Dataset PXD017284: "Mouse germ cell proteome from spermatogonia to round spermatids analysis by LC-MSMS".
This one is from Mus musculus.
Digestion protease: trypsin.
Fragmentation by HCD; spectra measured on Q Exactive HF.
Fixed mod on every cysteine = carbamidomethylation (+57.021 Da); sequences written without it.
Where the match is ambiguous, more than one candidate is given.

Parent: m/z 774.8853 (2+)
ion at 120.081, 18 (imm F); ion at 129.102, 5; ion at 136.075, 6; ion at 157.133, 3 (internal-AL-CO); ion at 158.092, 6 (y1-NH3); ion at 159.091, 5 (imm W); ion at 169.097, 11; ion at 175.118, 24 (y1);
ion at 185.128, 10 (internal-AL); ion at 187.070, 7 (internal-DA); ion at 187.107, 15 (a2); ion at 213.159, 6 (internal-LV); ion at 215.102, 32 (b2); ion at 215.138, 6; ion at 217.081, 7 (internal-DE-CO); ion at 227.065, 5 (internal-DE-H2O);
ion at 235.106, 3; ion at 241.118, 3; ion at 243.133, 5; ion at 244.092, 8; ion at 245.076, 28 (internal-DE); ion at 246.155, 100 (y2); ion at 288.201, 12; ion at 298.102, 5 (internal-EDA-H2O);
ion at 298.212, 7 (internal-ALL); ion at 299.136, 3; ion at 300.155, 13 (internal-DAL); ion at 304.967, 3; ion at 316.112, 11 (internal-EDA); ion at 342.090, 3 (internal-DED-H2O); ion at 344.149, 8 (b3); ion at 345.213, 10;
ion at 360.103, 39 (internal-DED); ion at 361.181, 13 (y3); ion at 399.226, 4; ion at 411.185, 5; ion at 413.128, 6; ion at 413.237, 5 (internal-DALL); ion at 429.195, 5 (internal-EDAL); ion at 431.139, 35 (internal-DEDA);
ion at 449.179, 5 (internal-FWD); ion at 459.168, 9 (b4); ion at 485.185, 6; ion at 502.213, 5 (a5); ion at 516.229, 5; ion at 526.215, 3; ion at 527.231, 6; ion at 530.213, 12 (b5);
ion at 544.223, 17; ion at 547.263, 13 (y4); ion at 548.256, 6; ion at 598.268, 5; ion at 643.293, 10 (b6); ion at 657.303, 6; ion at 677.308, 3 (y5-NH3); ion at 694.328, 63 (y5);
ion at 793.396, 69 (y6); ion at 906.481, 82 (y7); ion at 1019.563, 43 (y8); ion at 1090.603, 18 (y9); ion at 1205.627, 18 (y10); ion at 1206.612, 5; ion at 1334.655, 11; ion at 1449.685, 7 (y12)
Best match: VDEDALLVFWDAR
Conf.: 0.99
Chemical formula: C71H105N17O22; Source protein: WD repeat-containing protein 89 (Wdr89, Q9D0R9); Position in protein: 137-149; Taxon: Mus musculus; Order not fixed by the main ion series: none